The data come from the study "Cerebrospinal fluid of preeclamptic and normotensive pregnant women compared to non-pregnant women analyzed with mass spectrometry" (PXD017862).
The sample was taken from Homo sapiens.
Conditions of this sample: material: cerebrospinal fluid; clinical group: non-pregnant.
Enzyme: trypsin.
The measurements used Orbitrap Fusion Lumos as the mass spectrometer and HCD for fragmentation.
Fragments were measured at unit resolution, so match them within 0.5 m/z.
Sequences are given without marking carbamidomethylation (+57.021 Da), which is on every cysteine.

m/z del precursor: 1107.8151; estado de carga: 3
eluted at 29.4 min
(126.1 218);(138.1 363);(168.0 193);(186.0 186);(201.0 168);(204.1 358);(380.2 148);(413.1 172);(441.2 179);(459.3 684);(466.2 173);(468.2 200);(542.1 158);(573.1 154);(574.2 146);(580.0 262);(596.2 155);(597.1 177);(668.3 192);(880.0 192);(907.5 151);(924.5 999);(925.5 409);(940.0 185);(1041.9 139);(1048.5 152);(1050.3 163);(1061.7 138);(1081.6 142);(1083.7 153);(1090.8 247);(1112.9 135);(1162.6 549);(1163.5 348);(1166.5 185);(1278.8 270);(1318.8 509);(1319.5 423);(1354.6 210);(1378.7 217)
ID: AEGNNQAPGEEEEEEEEATN(deam)THPPASLPSQK isolated at M+1
Estimated confidence: highly likely, 90%
Modified residues: deamidation on N20 | Bond coverage: 10 of 30 | Protein match: Chromogranin-A (CHGA, P10645) | Residues: 163-193 | Order taken from the database: A1-E2, G3-Q6, P8-E11, E12-A18, T19-N20, P23-L27, P28-S29, Q30-K31
Labelled peaks:
y2^2	138.1
b2	201.0
y4-H2O	441.2
y4	459.3
b5-H2O	468.2
b6-H2O	596.2
b6-NH3	597.1
b7-NH3	668.3
y9-NH3	907.5
y9	924.5
y9 M+1	925.5
y10	1061.7
y20^2	1112.9
y11	1162.6
y11 M+1	1163.5
y24^2	1318.8
y25^2	1354.6
y13	1378.7